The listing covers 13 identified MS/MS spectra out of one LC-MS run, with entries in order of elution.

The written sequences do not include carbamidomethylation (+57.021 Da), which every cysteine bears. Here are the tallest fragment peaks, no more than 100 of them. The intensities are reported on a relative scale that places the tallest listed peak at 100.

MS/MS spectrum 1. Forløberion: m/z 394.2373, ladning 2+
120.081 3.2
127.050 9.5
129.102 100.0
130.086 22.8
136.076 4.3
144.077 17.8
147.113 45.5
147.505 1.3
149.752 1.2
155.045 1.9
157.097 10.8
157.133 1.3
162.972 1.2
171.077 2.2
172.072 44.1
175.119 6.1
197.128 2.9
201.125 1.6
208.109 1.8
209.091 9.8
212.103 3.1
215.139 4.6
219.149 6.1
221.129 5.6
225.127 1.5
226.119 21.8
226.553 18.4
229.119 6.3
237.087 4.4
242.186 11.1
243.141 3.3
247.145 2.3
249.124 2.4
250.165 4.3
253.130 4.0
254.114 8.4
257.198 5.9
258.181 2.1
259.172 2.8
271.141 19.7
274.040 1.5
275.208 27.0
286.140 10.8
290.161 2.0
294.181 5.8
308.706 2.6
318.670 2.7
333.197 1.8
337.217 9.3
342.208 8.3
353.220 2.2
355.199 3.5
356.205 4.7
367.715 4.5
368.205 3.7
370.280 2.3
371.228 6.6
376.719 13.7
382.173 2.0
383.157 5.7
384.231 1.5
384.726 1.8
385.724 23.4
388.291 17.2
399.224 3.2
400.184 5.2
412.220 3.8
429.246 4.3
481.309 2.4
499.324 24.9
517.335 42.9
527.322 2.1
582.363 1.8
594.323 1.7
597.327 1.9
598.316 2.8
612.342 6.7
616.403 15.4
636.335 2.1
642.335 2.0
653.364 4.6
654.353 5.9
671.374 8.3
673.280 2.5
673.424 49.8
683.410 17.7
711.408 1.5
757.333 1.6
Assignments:
  147.113 y1
  275.208 y2
  388.291 y3
  517.335 y4
  259.172 y4^2
  616.403 y5
  308.706 y5^2
  673.424 y6
  337.217 y6^2
  172.072 b2
  271.141 b3
  400.184 b4
  129.102 y1-18
  130.086 y1-17
  257.198 y2-18
  258.181 y2-17
  370.280 y3-18
  499.324 y4-18
  250.165 y4-18^2
  155.045 b2-17
  253.130 b3-18
  254.114 b3-17
  382.173 b4-18
  383.157 b4-17
  144.077 a2
  385.724 precursor-17^2
  157.097 internal GV
  201.125 internal VE-28
  229.119 internal VE
  242.186 internal IK
  286.140 internal GVE
  353.220 internal EIK-18
  371.228 internal EIK
  399.224 internal GVEI
Proposed peptide: NGVEIKK
Reliability: 0.99
Next best: none
Molecular formula: C34H62N10O11
Explained intensity: 69%
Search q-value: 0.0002

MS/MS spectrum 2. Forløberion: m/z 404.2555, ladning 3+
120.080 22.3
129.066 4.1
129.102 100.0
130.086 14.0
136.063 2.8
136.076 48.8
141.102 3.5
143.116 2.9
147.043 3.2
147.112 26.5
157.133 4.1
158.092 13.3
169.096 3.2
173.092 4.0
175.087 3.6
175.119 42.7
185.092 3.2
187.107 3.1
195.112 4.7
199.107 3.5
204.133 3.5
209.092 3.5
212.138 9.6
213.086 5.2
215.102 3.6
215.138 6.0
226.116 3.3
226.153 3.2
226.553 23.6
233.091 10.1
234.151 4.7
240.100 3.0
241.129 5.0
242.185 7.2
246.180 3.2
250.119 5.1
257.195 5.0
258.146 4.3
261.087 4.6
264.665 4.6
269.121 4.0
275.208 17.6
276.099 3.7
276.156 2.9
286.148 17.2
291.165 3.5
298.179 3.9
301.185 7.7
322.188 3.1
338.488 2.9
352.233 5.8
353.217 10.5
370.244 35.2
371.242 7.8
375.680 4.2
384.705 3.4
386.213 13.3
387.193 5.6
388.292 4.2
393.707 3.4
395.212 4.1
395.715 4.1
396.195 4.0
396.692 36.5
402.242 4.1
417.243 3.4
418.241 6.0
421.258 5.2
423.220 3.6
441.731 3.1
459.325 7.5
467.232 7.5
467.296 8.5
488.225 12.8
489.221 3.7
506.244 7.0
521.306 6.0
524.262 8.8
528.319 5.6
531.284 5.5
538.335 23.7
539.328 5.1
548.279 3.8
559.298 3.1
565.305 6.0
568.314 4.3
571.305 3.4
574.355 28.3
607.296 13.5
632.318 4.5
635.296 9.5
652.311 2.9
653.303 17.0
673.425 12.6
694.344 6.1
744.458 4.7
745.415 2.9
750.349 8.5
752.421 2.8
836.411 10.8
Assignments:
  147.112 y1
  275.208 y2
  388.292 y3
  459.325 y4
  574.355 y5
  673.425 y6
  744.458 y7
  421.258 y8^2
  242.185 b2
  370.244 b3
  467.296 b4
  234.151 b4^2
  538.335 b5
  752.421 b7
  129.102 y1-18
  130.086 y1-17
  257.195 y2-18
  352.233 b3-18
  353.217 b3-17
  521.306 b5-17
Proposed peptide: KLQPAVDAIKK
Reliability: 0.99
Next best: none
Molecular formula: C55H99N15O15
Explained intensity: 36%
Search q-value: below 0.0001

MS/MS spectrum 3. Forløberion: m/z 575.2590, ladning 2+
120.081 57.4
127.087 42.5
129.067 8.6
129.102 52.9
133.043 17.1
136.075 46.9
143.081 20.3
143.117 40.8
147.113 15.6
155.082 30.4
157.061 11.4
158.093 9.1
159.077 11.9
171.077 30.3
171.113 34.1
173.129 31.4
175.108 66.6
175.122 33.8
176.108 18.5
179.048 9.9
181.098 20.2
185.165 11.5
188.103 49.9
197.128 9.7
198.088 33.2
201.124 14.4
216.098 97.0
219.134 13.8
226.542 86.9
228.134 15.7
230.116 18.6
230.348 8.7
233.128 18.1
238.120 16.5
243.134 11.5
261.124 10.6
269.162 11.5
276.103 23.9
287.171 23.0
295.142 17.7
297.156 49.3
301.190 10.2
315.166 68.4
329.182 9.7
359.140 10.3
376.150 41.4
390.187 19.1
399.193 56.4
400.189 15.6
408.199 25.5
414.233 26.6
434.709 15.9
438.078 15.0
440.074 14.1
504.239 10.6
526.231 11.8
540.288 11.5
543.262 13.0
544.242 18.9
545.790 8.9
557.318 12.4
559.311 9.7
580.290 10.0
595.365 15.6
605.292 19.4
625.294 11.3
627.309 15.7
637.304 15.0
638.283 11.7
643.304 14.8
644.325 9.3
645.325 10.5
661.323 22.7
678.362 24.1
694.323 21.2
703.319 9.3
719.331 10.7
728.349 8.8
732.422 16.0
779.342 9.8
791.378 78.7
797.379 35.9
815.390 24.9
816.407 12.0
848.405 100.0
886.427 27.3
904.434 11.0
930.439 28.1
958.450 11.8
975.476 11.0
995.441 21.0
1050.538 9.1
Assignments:
  175.122 y1
  580.290 y6
  637.304 y7
  694.323 y8
  791.378 y9
  848.405 y10
  995.441 y11
  155.082 b2
  359.140 b4
  158.093 y1-17
  238.120 b3-64
  295.142 b4-64
  127.087 a2
  543.262 precursor-64^2
  120.081 imm(F)
Proposed peptide: GPM(+15.99)GPGGFGGSGR
Reliability: 0.99
Next best: none
Molecular formula: C47H72N16O16S
Explained intensity: 22%
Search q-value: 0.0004

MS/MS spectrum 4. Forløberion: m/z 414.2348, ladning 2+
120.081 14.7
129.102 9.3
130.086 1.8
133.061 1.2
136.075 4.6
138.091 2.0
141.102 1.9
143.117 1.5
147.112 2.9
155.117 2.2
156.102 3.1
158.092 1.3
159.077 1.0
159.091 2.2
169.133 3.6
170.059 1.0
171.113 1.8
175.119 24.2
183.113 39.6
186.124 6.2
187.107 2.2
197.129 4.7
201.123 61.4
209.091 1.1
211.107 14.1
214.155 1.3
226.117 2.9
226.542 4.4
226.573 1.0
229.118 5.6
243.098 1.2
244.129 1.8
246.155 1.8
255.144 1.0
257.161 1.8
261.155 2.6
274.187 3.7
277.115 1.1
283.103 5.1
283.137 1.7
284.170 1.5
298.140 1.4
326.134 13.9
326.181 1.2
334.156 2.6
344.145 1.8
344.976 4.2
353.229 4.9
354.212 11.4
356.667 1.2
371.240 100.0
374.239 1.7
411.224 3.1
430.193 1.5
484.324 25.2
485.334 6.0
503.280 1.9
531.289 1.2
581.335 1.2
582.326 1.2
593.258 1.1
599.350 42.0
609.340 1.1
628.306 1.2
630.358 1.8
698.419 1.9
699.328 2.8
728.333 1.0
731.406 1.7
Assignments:
  175.119 y1
  274.187 y2
  371.240 y3
  484.324 y4
  599.350 y5
  698.419 y6
  229.118 b2
  344.145 b3
  158.092 y1-17
  257.161 y2-17
  353.229 y3-18
  354.212 y3-17
  581.335 y5-18
  582.326 y5-17
  211.107 b2-18
  326.134 b3-18
  201.123 a2
  169.133 internal PV-28
  197.129 internal PV
Proposed peptide: EVDIPVR
Reliability: 0.99
Next best: none
Molecular formula: C36H62N10O12
Explained intensity: 66%
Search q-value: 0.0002

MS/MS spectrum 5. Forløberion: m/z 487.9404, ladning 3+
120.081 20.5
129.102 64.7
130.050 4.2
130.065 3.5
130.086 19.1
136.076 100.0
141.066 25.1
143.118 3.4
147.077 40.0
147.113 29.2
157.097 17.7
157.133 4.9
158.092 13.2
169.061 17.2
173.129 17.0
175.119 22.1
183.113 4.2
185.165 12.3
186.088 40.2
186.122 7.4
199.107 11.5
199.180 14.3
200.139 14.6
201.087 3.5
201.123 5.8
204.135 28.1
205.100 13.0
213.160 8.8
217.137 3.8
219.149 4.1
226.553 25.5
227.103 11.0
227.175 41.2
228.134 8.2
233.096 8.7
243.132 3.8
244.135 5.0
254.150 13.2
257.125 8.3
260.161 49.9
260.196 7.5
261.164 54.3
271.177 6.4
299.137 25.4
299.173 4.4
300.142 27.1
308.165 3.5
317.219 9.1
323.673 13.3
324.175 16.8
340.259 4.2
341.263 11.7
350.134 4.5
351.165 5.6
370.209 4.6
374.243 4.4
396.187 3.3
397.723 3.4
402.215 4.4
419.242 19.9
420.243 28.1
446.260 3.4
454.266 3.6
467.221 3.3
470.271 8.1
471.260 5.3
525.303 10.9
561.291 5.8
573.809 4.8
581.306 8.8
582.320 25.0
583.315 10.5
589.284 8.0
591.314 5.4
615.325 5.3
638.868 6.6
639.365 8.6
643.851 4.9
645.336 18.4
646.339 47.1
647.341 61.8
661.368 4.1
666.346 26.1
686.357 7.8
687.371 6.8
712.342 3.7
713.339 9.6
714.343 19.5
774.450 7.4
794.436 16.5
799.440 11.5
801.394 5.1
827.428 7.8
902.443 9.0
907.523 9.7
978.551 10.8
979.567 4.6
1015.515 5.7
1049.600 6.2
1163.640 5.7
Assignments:
  147.113 y1
  204.135 y2
  317.219 y3
  446.260 y4
  666.346 y6
  794.436 y7
  397.723 y7^2
  907.523 y8
  454.266 y8^2
  978.551 y9
  1049.600 y10
  525.303 y10^2
  1163.640 y11
  582.320 y11^2
  638.868 y12^2
  186.088 b2
  299.173 b3
  129.102 y1-18
  130.086 y1-17
  186.122 y2-18
  591.314 y5-18
  573.809 y11-17^2
  687.371 y13-17^2
  169.061 b2-17
  396.187 b4-17
  467.221 b5-17
  158.092 a2
  271.177 a3
  257.125 internal NAA
  350.134 internal GYE
  370.209 internal INAA
  136.076 imm(Y)
  639.365 y12^2 M+1
Proposed peptide: ANINAALKGYEIGK
Reliability: 0.99
Next best: none
Molecular formula: C65H108N18O20
Explained intensity: 36%
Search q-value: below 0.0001
Probably mixed in: TMIVITDAPAHYK, 3+, precursor 487.26. Ions: b2 233.096, y5 615.325, y7 801.394, y8 902.443, y9 1015.515

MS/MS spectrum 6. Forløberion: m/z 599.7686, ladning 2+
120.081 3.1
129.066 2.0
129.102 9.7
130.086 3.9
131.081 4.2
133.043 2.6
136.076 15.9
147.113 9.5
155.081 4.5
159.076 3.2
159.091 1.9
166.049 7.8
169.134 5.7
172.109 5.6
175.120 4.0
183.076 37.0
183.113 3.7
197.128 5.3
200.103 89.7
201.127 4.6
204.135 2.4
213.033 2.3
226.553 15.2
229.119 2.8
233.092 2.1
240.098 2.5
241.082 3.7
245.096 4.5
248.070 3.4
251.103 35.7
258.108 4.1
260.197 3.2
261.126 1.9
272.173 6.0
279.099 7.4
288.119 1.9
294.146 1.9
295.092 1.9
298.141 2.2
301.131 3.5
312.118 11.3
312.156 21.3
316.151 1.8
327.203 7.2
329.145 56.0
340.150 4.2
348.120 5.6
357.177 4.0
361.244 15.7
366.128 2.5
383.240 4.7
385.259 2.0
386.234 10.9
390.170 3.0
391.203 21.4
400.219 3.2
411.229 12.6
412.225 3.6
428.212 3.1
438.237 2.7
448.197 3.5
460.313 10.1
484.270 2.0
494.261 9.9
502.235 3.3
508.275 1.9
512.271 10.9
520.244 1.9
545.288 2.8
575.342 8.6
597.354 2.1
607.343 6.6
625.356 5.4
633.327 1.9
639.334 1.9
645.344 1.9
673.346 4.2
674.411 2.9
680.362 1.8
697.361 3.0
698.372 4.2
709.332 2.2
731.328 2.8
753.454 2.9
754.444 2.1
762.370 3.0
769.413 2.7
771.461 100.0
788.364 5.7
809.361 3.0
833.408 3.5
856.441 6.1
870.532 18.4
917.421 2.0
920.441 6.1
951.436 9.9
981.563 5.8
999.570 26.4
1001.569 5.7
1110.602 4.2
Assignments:
  147.113 y1
  294.146 y2
  391.203 y3
  520.244 y4
  633.327 y5
  762.370 y6
  833.408 y7
  920.441 y8
  279.099 b2
  366.128 b3
  129.102 y1-18
  130.086 y1-17
  327.203 y3-64
  502.235 y4-18
  698.372 y6-64
  769.413 y7-64
  856.441 y8-64
  348.120 b3-18
  251.103 a2
  136.076 imm(Y)
Proposed peptide: DYSAELEPM(+15.99)K
Reliability: 0.90
Next best: none
Molecular formula: C51H79N11O20S
Explained intensity: 18%
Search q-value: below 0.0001

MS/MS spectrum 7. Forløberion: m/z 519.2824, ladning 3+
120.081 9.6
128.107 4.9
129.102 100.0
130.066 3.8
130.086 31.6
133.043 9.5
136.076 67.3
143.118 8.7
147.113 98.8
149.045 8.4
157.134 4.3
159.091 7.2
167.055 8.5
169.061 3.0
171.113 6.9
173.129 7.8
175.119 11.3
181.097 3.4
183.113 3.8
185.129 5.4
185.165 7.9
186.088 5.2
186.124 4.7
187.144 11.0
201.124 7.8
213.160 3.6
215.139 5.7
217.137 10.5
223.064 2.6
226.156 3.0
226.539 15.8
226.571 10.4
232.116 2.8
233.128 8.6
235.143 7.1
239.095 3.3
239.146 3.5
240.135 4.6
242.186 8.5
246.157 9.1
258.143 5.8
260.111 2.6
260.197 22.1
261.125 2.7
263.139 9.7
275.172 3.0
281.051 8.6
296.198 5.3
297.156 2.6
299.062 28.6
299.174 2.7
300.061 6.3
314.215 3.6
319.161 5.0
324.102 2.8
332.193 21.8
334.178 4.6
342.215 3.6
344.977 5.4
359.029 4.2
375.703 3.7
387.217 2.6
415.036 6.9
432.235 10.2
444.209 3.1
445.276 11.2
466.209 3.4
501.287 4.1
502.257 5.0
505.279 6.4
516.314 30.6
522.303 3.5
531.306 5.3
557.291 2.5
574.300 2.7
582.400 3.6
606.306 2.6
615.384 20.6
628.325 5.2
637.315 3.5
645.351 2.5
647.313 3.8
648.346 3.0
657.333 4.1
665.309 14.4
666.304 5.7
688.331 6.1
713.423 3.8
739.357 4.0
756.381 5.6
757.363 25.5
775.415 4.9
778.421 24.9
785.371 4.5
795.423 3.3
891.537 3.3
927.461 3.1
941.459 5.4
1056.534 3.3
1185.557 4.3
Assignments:
  147.113 y1
  275.172 y2
  332.193 y3
  445.276 y4
  516.314 y5
  615.384 y6
  891.537 y8
  186.124 b2
  342.215 b4
  505.279 b5
  665.309 b6
  941.459 b8
  129.102 y1-18
  130.086 y1-17
  258.143 y2-17
  637.315 a6
  778.421 precursor^2
  299.174 internal IGQ
  334.178 internal YVA
  133.043 imm(C(cam))
  136.076 imm(Y)
Proposed peptide: GKGVYCIYVAIGQK
Reliability: 0.99
Next best: none
Molecular formula: C71H114N18O19S
Explained intensity: 49%
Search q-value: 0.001

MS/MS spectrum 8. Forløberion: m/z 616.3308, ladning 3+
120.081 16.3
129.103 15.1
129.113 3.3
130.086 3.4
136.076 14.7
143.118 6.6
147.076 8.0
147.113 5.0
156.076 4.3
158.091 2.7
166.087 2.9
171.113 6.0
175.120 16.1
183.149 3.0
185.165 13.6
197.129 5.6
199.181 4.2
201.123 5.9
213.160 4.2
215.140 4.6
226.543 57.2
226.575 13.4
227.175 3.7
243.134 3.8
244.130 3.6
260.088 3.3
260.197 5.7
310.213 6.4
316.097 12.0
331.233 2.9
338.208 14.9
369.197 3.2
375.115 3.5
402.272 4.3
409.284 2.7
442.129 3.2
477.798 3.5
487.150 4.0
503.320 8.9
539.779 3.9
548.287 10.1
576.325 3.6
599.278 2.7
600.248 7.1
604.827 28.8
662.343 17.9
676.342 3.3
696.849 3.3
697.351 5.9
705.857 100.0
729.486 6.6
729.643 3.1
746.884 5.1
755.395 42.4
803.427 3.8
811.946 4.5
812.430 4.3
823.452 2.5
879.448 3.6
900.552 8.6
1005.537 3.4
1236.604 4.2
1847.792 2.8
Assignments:
  175.120 y1
  369.197 y3
  548.287 y9^2
  604.827 y10^2
  662.343 y11^2
  705.857 y12^2
  755.395 y13^2
  811.946 y14^2
  338.208 b3
  823.452 b8
  158.091 y1-17
  879.448 y7-17
  539.779 y9-17^2
  696.849 y12-18^2
  697.351 y12-17^2
  746.884 y13-17^2
  803.427 y14-17^2
  197.129 a2
  310.213 a3
  185.165 internal IV-28
  199.181 internal II-28
  213.160 internal IV
  227.175 internal II
  129.113 imm(R)
Proposed peptide: (-17.03)-QIIVSDIAQLREEGHR
Reliability: 0.99
Next best: none
Molecular formula: C79H131N25O26
Explained intensity: 53%
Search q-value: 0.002
Probably mixed in: EGM(+15.99)GNIITAALK, 2+, precursor 617.33. Ions: y1 147.113, y2 260.197, y3 331.233, y4 402.272, y5 503.320, y7 729.486, y9 900.552

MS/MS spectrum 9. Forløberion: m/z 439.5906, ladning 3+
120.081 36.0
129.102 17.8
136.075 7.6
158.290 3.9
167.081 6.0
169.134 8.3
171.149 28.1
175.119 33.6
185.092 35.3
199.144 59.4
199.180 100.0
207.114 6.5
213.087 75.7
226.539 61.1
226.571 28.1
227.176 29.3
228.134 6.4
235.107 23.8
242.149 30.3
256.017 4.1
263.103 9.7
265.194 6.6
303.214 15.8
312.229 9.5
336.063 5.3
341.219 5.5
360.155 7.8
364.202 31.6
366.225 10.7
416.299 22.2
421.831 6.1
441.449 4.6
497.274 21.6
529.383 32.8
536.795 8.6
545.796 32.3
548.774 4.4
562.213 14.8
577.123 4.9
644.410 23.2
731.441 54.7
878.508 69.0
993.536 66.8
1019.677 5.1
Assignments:
  175.119 y1
  303.214 y2
  416.299 y3
  529.383 y4
  265.194 y4^2
  644.410 y5
  731.441 y6
  366.225 y6^2
  878.508 y7
  993.536 y8
  497.274 y8^2
  545.796 y9^2
  364.202 y9^3
  227.176 b2
  536.795 y9-18^2
  199.180 a2
  185.092 internal PD-28
  207.114 internal FS-28
  213.087 internal PD
  235.107 internal FS
  263.103 internal DF
  360.155 internal PDF
  562.213 internal PDFSD
  120.081 imm(F)
Proposed peptide: ILPDFSDIIKR
Reliability: 0.99
Next best: none
Molecular formula: C61H101N15O17
Explained intensity: 72%
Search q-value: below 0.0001

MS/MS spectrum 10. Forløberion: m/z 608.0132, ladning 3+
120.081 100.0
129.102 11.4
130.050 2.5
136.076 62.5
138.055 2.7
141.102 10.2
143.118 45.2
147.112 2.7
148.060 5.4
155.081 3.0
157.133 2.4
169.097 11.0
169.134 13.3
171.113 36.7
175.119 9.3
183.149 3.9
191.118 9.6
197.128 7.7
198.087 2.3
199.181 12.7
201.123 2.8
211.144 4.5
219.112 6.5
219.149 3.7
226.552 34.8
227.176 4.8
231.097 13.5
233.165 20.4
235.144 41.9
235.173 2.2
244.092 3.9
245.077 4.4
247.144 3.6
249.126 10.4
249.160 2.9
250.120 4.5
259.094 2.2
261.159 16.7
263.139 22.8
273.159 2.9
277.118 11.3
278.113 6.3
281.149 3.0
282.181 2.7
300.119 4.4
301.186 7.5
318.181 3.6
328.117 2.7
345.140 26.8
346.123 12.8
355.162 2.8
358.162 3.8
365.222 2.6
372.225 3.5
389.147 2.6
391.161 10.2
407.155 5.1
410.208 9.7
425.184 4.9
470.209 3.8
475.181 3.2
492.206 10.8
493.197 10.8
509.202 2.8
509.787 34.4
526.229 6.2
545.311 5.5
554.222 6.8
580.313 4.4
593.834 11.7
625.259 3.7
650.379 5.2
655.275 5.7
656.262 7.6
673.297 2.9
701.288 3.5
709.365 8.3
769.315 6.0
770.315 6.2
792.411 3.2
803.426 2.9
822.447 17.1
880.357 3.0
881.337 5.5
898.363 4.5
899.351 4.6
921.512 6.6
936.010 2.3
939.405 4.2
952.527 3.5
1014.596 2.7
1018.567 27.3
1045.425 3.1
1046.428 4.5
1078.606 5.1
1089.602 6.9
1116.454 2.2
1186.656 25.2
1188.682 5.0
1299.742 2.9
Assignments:
  175.119 y1
  580.313 y4
  709.365 y5
  822.447 y6
  921.512 y7
  1018.567 y8
  509.787 y8^2
  1089.602 y9
  545.311 y9^2
  1186.656 y10
  593.834 y10^2
  1299.742 y11
  650.379 y11^2
  263.139 b2
  410.208 b3
  235.144 a2
  141.102 internal PA-28
  169.097 internal PA
  169.134 internal PV-28
  183.149 internal LP-28
  197.128 internal PV
  199.181 internal IL-28
  211.144 internal LP
  219.149 internal VF-28
  227.176 internal IL
  233.165 internal FI-28
  244.092 internal EN
  247.144 internal VF
  250.120 internal NY-28
  261.159 internal FI
  278.113 internal NY
  282.181 internal LPA
  389.147 internal ENY-18
  407.155 internal ENY
  120.081 imm(F)
  136.076 imm(Y)
Proposed peptide: YVFILPAPVIENYKR
Reliability: 0.99
Next best: none
Molecular formula: C89H136N20O21
Explained intensity: 55%
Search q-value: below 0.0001

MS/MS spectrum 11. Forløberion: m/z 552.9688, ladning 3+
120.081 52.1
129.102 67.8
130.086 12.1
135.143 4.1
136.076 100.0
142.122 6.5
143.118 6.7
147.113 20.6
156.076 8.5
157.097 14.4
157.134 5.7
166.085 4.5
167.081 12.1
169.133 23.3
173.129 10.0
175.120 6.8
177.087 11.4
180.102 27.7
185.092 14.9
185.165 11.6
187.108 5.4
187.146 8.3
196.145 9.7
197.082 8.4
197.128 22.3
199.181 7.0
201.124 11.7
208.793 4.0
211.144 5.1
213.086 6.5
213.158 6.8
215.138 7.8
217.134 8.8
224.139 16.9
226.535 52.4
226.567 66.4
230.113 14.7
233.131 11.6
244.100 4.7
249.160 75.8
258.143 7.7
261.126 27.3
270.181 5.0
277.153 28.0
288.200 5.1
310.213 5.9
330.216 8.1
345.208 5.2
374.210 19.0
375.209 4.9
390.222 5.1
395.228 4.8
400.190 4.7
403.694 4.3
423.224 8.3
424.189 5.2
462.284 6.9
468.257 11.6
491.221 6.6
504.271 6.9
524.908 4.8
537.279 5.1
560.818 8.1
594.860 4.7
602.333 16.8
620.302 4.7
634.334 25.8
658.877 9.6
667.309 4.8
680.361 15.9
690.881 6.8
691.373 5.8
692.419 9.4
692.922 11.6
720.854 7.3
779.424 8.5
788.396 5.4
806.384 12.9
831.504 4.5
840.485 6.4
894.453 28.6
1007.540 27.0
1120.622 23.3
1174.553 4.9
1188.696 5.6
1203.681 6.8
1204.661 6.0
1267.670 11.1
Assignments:
  147.113 y1
  423.224 y3
  680.361 y5
  779.424 y6
  390.222 y6^2
  894.453 y7
  1007.540 y8
  504.271 y8^2
  1120.622 y9
  560.818 y9^2
  1267.670 y10
  634.334 y10^2
  690.881 y11^2
  277.153 b2
  537.279 b4
  691.373 b11^2
  129.102 y1-18
  130.086 y1-17
  258.143 y2-18
  602.333 y10-64^2
  658.877 y11-64^2
  249.160 a2
  374.210 internal IM(+15.99)L
  424.189 internal YIM(+15.99)
  120.081 imm(F)
  136.076 imm(Y)
Proposed peptide: LYIM(+15.99)LLDVKEFEK
Reliability: 0.99
Next best: none
Molecular formula: C78H125N15O22S
Explained intensity: 48%
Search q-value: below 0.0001

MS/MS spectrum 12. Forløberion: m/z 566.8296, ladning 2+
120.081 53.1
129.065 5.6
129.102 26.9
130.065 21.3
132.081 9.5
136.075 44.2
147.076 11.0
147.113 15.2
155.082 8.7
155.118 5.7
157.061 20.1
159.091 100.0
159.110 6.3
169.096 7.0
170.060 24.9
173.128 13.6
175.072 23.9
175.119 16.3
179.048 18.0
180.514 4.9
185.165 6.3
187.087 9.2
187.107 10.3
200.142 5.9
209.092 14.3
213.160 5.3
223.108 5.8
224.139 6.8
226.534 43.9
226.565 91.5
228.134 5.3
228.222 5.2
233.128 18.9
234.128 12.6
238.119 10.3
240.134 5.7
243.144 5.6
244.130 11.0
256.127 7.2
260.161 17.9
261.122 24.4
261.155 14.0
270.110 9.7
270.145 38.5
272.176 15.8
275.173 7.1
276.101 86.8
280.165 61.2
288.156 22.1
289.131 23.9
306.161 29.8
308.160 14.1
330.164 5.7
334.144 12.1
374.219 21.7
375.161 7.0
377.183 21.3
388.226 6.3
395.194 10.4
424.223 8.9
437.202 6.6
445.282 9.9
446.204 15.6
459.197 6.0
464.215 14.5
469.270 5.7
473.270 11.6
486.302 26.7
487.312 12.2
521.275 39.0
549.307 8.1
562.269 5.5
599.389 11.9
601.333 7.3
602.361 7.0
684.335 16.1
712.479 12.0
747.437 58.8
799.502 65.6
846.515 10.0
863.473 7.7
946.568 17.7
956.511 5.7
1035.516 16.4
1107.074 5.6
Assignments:
  175.119 y1
  486.302 y4
  599.389 y5
  712.479 y6
  799.502 y7
  946.568 y8
  469.270 y4-17
  306.161 a2
  120.081 imm(F)
  159.091 imm(W)
Proposed peptide: WFSLLPTIR
Reliability: 0.99
Next best: none
Molecular formula: C56H85N13O12
Explained intensity: 21%
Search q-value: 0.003

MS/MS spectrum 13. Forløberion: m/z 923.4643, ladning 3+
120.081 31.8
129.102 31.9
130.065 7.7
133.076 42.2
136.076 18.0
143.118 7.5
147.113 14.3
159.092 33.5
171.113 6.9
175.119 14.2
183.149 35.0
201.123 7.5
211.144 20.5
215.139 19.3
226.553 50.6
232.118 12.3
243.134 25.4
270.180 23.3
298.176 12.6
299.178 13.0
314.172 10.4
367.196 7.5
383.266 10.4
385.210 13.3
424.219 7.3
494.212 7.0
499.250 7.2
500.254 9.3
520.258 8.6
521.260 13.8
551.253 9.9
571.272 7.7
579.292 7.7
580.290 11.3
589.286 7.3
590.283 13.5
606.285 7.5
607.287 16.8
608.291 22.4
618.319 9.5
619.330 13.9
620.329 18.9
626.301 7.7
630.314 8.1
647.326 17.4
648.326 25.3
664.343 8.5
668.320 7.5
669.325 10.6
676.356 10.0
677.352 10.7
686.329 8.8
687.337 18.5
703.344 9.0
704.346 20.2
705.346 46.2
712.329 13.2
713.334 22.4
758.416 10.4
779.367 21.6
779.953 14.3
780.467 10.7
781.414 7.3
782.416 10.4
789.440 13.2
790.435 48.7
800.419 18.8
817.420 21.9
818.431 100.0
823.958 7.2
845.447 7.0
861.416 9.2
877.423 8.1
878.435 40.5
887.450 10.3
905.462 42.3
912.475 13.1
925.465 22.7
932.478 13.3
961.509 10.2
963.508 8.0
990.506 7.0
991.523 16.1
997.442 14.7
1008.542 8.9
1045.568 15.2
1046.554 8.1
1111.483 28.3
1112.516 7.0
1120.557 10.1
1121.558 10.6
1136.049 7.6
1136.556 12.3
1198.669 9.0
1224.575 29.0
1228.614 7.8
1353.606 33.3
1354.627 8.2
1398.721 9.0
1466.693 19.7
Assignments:
  147.113 y1
  704.346 y12^2
  861.416 y15^2
  1136.049 y20^2
  243.134 b2
  314.172 b3
  385.210 b4
  1112.516 b20^2
  129.102 y1-18
  367.196 b4-18
  215.139 a2
  120.081 imm(F)
  1136.556 y20^2 M+1
Proposed peptide: IEAAIDFVTSTGRECLITDMAVLDK
Reliability: 0.90
Next best: none
Molecular formula: C119H198N30O41S2
Explained intensity: 13%
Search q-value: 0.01

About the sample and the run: Sample: Fervidobacterium pennivorans DSM 9078. Sample details: strain: DSM 9078; genome: CP003260. The digestion used trypsin. Tandem mass spectra were obtained on Orbitrap Exploris 480.